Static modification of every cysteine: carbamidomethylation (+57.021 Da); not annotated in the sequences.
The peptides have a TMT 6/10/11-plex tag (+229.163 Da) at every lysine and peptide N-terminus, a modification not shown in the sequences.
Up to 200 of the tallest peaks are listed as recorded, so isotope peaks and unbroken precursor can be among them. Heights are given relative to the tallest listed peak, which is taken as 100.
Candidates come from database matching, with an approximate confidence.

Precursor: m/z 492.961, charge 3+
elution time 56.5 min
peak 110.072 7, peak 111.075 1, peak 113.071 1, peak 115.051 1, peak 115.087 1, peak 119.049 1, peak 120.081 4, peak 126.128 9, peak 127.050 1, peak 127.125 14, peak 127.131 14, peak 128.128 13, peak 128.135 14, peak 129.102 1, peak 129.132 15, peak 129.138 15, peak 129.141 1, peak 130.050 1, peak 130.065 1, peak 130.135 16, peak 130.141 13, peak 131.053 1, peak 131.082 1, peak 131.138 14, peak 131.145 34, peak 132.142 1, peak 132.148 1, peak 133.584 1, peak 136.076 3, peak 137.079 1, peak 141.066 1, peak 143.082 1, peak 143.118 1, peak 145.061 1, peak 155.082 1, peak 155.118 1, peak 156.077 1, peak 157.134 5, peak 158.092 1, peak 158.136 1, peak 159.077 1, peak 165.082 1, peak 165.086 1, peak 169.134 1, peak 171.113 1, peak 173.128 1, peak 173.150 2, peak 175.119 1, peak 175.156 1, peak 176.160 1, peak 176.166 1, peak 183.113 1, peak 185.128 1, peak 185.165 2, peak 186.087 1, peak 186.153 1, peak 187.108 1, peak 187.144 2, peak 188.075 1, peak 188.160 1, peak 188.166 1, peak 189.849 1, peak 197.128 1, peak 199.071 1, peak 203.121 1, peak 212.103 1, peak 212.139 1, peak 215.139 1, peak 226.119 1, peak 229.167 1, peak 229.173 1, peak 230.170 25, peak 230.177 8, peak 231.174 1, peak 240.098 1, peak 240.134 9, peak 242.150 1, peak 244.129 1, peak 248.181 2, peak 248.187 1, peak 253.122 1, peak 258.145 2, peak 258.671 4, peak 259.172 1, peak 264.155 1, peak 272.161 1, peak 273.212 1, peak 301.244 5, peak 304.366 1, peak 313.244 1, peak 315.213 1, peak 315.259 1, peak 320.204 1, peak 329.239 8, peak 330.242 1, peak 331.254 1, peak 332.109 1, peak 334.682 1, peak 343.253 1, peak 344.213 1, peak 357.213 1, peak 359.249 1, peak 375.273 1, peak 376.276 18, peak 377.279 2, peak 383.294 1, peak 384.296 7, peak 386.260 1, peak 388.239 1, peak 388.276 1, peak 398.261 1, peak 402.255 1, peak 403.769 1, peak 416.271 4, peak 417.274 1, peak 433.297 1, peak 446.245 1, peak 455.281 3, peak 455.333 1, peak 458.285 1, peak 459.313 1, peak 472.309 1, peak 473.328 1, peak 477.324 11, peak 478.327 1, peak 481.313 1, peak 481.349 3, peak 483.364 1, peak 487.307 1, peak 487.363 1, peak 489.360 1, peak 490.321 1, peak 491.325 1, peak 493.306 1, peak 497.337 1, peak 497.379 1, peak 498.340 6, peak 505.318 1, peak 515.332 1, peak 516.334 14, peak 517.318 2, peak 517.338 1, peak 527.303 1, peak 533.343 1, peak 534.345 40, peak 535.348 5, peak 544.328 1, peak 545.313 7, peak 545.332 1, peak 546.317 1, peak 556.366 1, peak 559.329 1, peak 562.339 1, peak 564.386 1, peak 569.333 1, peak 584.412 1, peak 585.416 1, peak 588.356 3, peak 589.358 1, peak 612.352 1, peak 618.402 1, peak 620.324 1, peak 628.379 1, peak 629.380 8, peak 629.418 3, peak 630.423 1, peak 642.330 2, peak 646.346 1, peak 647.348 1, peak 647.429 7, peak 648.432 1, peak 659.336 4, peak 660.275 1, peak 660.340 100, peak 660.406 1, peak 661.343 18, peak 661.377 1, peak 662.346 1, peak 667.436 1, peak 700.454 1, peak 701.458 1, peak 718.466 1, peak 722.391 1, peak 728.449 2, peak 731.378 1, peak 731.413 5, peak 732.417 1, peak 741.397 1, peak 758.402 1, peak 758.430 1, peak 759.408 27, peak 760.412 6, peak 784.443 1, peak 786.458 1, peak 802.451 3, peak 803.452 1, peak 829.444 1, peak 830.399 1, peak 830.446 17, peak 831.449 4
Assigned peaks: 376.276: y1 +K; 477.324: y2 +T; 534.345: y3 +G; 647.429: y4 +I; 718.466: y5 +A; 329.239: b1 +V; 416.271: b2 +S; 545.313: b3 +E; 660.340: b4 +D; 759.408: b5 +V; 830.446: b6 +A; 359.249: y1-NH3; 459.313: y2-H2O; 516.334: y3-H2O; 258.671: y3-H2O^2; 629.418: y4-H2O; 315.213: y4-H2O^2; 700.454: y5-H2O; 398.261: b2-H2O; 527.303: b3-H2O; 642.330: b4-H2O; 741.397: b5-H2O; 301.244: a1; 388.276: a2; 517.318: a3; 731.413: a5; 802.451: a6; 131.082: internal-GT-CO; 141.066: internal-GT-H2O; 143.118: internal-VA-CO; 157.134: internal-AI-CO; 159.077: internal-GT; 171.113: internal-VA; 185.128: internal-AI; 242.150: internal-AIG; 272.161: internal-IGT; 332.109: internal-SED; 230.170: whole tag; 126.128: reporter ion; 127.125: reporter ion; 127.131: reporter ion; 128.128: reporter ion; 128.135: reporter ion; 129.132: reporter ion; 129.138: reporter ion; 129.141: reporter ion; 130.135: reporter ion; 130.141: reporter ion; 131.138: reporter ion; 131.145: reporter ion; 132.142: reporter ion iso1; 132.148: reporter ion iso1; 158.136: internal-AI-CO iso1; 231.174: whole tag iso1; 259.172: y3-H2O^2 iso1; 330.242: b1 iso1; 377.279: y1 iso1; 417.274: b2 iso1; 478.327: y2 iso1; 517.338: y3-H2O iso1; 535.348: y3 iso1; 546.317: b3 iso1; 630.423: y4-H2O iso1; 648.432: y4 iso1; 661.343: b4 iso1; 662.346: b4 iso2; 701.458: y5-H2O iso1; 732.417: a5 iso1; 760.412: b5 iso1; 803.452: a6 iso1; 831.449: b6 iso1
Suggested sequence: VSEDVAIGTK (secure, 99%)
PTMs: only the fixed ones | Formula: C59[13C]8H115N13[15N]2O21 | Calculated mass: 1475.8601 Da | Explained intensity: 79% | Bond coverage: 9 of 9 | Species: Homo sapiens | Observed mass: 1475.861 Da | Stretches of unproven order: none

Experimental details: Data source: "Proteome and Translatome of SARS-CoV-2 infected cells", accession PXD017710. The sample comes from Homo sapiens. Sample conditions: run type: fraction series; material: cells; fraction: 4. The proteins underwent trypsin digestion. Which instrument and fragmentation? Q Exactive HF and HCD.